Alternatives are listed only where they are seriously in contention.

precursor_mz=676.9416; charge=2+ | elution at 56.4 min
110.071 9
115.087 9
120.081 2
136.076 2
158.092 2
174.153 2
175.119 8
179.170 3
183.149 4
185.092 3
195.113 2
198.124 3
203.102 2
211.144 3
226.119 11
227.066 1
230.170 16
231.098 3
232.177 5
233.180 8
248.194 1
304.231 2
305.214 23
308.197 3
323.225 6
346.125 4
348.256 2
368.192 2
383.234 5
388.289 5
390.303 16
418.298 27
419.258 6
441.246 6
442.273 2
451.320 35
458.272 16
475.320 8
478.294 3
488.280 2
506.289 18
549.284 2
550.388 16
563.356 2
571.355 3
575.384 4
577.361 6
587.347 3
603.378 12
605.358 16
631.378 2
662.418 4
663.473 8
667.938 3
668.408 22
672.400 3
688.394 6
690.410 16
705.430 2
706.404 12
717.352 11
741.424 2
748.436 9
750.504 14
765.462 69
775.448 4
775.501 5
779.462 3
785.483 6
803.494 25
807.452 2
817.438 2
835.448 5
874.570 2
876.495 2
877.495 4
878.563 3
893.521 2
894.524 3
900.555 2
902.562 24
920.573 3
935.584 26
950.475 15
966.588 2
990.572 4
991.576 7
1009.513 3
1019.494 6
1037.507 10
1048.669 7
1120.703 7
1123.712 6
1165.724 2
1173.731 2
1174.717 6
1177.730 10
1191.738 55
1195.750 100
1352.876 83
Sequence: [TMTpro]-IGQSLVK[TMTpro] 0.99
Modified residues: a TMTpro tag on the N-terminus and a TMTpro tag on K7
Chemical formula: C49[13C]14H111N11[15N]4O16
Theoretical neutral mass: 1351.8684 Da
Mass error: +0.2 ppm
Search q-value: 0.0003
From protein: Huntingtin-associated protein 1 (Hap1, P54256)
Taxon: Rattus norvegicus
Precursor neutral mass: 1351.869 Da
Residues whose order the peaks leave open: none
Ion assignments: 305.214 = tag ion; 390.303 = a1; 418.298 = b1; 451.320 = y1; 475.320 = b2; 550.388 = y2; 575.384 = a3; 603.378 = b3; 662.418 = a4; 663.473 = y3; 667.938 = p-18^2; 672.400 = b4-18; 690.410 = b4; 750.504 = y4; 775.501 = a5; 785.483 = b5-18; 803.494 = b5; 874.570 = a6; 878.563 = y5; 902.562 = b6; 935.584 = y6; 1352.876 = p

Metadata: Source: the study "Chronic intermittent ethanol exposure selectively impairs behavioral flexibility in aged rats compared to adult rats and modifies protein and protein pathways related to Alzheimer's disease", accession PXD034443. Derived from Rattus norvegicus. The sample: material: hippocampus; time: aged (70 weeks old at start); tmt mix: ethanol gavage and water gavage rats; fraction: 16. Peptides were generated by digestion with trypsin. Data were collected on Q Exactive HF.